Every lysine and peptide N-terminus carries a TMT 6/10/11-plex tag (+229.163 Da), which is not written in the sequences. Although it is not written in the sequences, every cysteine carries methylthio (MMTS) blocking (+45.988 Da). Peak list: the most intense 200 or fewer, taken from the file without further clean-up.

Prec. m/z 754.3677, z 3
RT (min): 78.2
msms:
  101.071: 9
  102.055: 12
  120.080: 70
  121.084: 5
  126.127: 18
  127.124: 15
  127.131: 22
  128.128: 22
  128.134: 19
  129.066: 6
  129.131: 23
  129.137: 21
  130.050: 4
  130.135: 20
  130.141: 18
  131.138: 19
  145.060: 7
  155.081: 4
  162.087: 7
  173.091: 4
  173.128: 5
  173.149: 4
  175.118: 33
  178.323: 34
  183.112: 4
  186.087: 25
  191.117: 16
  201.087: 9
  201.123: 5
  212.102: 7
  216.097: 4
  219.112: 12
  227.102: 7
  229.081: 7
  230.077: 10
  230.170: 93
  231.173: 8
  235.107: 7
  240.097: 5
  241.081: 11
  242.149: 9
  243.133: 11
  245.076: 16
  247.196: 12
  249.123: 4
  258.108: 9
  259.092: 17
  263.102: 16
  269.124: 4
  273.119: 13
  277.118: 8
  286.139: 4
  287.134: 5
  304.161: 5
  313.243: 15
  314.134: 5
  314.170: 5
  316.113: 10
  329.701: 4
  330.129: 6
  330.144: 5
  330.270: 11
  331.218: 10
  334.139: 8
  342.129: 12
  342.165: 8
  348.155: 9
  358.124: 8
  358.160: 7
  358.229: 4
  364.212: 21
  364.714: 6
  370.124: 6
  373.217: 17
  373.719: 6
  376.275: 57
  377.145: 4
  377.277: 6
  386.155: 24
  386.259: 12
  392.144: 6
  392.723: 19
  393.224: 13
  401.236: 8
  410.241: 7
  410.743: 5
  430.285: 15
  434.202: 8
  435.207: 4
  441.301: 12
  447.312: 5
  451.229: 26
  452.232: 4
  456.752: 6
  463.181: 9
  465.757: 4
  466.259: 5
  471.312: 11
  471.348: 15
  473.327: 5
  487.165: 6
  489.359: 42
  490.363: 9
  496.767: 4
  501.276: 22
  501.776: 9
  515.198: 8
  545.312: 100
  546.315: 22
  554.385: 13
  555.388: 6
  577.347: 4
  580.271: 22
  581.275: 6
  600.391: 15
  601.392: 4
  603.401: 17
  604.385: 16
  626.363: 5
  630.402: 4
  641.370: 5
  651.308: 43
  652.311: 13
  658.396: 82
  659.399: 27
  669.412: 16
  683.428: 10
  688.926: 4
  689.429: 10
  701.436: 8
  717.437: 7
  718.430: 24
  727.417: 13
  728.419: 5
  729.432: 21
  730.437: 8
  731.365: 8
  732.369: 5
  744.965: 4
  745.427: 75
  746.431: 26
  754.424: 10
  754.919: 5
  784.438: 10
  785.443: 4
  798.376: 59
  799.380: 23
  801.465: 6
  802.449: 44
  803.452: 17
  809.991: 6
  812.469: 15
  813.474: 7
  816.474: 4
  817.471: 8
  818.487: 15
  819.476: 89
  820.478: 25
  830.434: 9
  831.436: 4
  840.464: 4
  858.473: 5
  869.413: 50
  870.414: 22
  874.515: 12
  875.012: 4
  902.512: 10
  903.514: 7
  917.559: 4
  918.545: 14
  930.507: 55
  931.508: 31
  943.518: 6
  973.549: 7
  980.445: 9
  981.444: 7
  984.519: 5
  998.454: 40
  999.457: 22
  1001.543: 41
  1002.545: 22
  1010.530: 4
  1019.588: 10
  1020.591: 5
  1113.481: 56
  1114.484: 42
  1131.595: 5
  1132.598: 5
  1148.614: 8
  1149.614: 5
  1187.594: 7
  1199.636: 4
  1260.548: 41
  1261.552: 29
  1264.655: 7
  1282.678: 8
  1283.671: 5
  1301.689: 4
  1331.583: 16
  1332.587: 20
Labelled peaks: 101.071 imm(Q) | 102.055 imm(E) | 120.080 imm(F) | 121.084 imm(F) isotope | 126.127 reporter | 127.124 reporter | 127.131 reporter | 128.128 reporter | 128.134 reporter | 129.131 reporter | 129.137 reporter | 130.135 reporter | 130.141 reporter | 131.138 reporter | 145.060 internal-SG | 173.091 internal-EA-CO | 173.128 internal-LS-CO | 175.118 y1+ | 183.112 internal-LS-H2O | 186.087 internal-GQ | 191.117 internal-AF-CO | 201.087 internal-EA | 201.123 internal-LS | 219.112 internal-AF | 230.170 tag ion | 231.173 tag ion isotope | 235.107 internal-FD-CO | 245.076 internal-DE | 249.123 internal-EF-CO | 263.102 internal-FD | 273.119 internal-SGQ | 277.118 internal-EF | 287.134 y2-NH3+ | 304.161 y2+ | 316.113 internal-DEA | 330.144 internal-EAF-H2O | 331.218 b1+ | 334.139 internal-AFD | 348.155 internal-EAF | 392.144 internal-FDE | 430.285 b2+ | 434.202 y3-NH3+ | 435.207 y3-NH3+ isotope | 451.229 y3+ | 452.232 y3+ isotope | 463.181 internal-AFDE | 545.312 b3+ | 546.315 b3+ isotope | 580.271 y4+ | 581.275 y4+ isotope | 630.402 a4+ | 651.308 y5+ | 652.311 y5+ isotope | 658.396 b4+ | 659.399 b4+ isotope | 717.437 a5+ | 727.417 b5-H2O+ | 728.419 b5-H2O+ isotope | 745.427 b5+ | 746.431 b5+ isotope | 784.438 b6-H2O+ | 785.443 b6-H2O+ isotope | 798.376 y6+ | 799.380 y6+ isotope | 802.449 b6+ | 803.452 b6+ isotope | 869.413 y7+ | 870.414 y7+ isotope | 902.512 a7+ | 903.514 a7+ isotope | 930.507 b7+ | 931.508 b7+ isotope | 973.549 a8+ | 980.445 y8-H2O+ | 981.444 y8-H2O+ isotope | 984.519 b8-NH3+ | 998.454 y8+ | 999.457 y8+ isotope | 1001.543 b8+ | 1002.545 b8+ isotope | 1113.481 y9+ | 1114.484 y9+ isotope | 1131.595 b9-NH3+ | 1132.598 b9-NH3+ isotope | 1148.614 b9+ | 1149.614 b9+ isotope | 1260.548 y10+ | 1261.552 y10+ isotope | 1331.583 y11+ | 1332.587 y11+ isotope
Call: TVDLSGQAFDEAFAEFQ(+0.98)R
Confidence in the match: confident, 98%
Mods: deamidation on Q17
Precursor mass error: -1.7 ppm
Intensity explained: 62%
Bond coverage: 17 of 17
Protein: Myomesin-1 (Myom1, Q62234)
Location: 1525-1542

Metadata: The origin of the sample is Mus musculus. Experimental condition: strain: C57BL/6J; material: quadriceps muscle; extract: TiO2 phosphopeptide enrichment (acetyl-lysine flow-through); sex: female; mixed groups: young, aged, aged + Corylin, pooled reference. Proteolysis: trypsin. Acquisition was done on Orbitrap Fusion Lumos.